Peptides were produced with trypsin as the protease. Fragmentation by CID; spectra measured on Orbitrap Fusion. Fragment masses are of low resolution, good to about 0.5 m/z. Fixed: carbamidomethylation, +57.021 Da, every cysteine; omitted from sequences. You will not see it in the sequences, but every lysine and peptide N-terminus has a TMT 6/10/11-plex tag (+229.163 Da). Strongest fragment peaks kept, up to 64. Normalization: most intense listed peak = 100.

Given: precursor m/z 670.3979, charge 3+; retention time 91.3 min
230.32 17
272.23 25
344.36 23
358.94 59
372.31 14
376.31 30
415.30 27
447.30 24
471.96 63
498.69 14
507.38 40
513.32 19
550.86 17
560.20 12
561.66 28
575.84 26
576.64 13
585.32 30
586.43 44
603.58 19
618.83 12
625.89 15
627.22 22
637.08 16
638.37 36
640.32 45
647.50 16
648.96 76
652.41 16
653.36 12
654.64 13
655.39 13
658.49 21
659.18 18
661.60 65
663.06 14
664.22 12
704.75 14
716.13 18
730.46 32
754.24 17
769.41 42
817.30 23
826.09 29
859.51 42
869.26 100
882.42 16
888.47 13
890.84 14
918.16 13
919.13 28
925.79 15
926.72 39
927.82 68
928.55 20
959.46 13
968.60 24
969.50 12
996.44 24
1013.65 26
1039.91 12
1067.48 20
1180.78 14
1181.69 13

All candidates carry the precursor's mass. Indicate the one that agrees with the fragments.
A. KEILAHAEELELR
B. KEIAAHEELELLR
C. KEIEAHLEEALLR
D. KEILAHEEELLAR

D, KEILAHEEELLAR.

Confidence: near certain, 99%
What each peak is:
471.96	b4²⁺
358.94	b2²⁺ or y3
640.32	b7²⁺
859.51	y7
769.41	b9²⁺
507.38	b5²⁺
730.46	y6
826.09	b10²⁺
415.30	b3²⁺
1013.65	b5
575.84	b6²⁺
996.44	y8
1067.48	y9
882.42	b11²⁺
647.50	y11²⁺
498.69	y8²⁺
704.75	b8²⁺
1180.78	y10
918.16	b12²⁺
1181.69	y10+i